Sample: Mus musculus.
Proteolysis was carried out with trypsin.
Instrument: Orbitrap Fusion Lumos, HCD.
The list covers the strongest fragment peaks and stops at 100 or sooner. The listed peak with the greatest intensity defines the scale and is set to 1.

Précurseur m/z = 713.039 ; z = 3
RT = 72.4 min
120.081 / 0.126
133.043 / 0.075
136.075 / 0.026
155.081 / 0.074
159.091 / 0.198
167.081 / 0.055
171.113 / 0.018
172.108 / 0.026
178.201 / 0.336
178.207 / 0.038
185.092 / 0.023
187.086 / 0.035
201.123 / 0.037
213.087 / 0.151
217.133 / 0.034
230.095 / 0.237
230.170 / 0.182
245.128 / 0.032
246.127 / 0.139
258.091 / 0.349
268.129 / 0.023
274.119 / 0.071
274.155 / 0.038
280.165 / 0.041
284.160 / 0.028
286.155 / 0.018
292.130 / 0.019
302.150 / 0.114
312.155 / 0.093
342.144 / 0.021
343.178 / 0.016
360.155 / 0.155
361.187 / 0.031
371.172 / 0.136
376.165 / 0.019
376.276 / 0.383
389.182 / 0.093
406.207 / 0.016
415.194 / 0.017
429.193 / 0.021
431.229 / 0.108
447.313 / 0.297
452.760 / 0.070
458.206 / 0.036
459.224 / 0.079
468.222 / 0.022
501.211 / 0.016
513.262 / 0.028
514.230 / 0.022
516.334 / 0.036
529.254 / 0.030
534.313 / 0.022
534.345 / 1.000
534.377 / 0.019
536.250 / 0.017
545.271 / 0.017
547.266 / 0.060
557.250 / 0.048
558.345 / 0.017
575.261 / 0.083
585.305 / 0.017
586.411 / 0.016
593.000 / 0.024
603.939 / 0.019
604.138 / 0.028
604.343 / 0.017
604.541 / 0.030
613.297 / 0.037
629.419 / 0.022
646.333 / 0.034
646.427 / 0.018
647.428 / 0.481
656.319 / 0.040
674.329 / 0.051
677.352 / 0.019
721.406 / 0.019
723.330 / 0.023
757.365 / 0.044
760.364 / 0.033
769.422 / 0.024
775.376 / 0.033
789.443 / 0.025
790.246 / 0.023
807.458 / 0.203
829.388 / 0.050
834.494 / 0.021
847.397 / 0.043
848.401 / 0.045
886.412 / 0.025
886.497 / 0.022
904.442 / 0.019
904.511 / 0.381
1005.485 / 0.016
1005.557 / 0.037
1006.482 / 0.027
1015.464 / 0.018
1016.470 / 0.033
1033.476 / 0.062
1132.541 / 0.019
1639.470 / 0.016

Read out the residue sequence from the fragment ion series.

Precursor (3+) at m/z 713.039: neutral mass 2136.095 Da.

y ladder from the C-terminus, baseline water + proton = 19.018:
y1 376.276: +357.258 = K(+229.16)
y2 447.313: +71.037 = A
y3 534.345: +87.032 = S
y4 647.428: +113.083 = L/I
y5 807.458: +160.030 = C(+57.02)
y6 904.511: +97.053 = P
y7 1005.557: +101.046 = T
Taking the last y ion from MH+ leaves 1131.55 = an unread stretch

b ions: N-terminus first, starting mass one proton (1.007):
b2 245.128: +244.121 = maybe F + P, or L/I + M; order not shown
b3 360.155: +115.027 = D
b4 459.224: +99.069 = V
b6 613.297: +154.073 = maybe G + P; order not shown
b7 760.364: +147.067 = F
b8 847.397: +87.033 = S
b9 1033.476: +186.079 = W
b10 1132.541: +99.065 = V

Combined: (244.121 Da)DV(154.073 Da)FSWVTPC(+57.02)LSAK(+229.16). These steps give only the mass of each gap. L is written for L/I.

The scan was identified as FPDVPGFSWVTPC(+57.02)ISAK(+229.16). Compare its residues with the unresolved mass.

244.121: FP, 244.121 by calculation
154.073: PG, 154.074 by calculation
Peptide mass: 2136.092 Da (calculated).

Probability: 0.99
Annotated peaks: {"F immonium": 120.08, "C(cam) immonium": 133.04, "internal PG": 155.08, "W immonium": 159.09, "internal PD-28": 185.09, "internal VT": 201.12, "internal PD": 213.09, "a_2": 217.13, "internal PC(+57.02)-28": 230.10, "cleaved tag": 230.17, "b_2": 245.13, "internal PC(+57.02)": 258.09, "internal SW": 274.12, "internal WV": 286.16, "internal GFS": 292.13, "internal PGF": 302.15, "internal PDV": 312.16, "b_3-18": 342.14, "b_3": 360.16, "internal PC(+57.02)I": 371.17, "y_1": 376.28, "internal PGFS": 389.18, "a_4": 431.23, "y_2": 447.31, "y_6(2+)": 452.76, "internal VTPC(+57.02)": 458.21, "b_4": 459.22, "y_3-18": 516.33, "y_3": 534.35, "internal PGFSW": 575.26, "a_6": 585.31, "b_6": 613.30, "y_4-18": 629.42, "y_4": 647.43, "internal PGFSWV": 674.33, "b_7": 760.36, "y_5-18": 789.44, "y_5": 807.46, "b_8-18": 829.39, "b_8": 847.40, "b_8 isotope": 848.40, "y_6-18": 886.50, "y_6": 904.51, "a_9": 1005.49, "y_7": 1005.56, "b_9-18": 1015.46, "b_9": 1033.48, "b_10": 1132.54}